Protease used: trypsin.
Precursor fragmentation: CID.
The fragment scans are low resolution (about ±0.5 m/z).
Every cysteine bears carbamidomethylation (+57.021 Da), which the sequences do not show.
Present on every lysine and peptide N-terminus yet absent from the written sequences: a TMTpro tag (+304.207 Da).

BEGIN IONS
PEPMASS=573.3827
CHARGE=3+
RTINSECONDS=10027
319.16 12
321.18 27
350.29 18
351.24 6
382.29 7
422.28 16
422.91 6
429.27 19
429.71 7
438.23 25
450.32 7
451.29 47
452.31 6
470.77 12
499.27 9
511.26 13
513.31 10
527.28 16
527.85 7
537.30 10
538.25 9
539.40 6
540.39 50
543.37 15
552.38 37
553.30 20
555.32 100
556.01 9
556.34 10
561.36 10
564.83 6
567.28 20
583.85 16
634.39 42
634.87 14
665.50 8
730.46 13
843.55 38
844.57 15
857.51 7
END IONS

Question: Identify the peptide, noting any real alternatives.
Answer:
1) LLGAALPLLTK [98%]

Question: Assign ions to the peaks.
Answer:
422.28: b6++
438.23: y5++
451.29: y1
452.31: y1 isotope
470.77: b7++
513.31: b2-H2O
527.28: b8++
552.38: y2
583.85: b9++
634.39: b10++
665.50: y3
730.46: b5
843.55: b6
844.57: b6 isotope
857.51: y5-H2O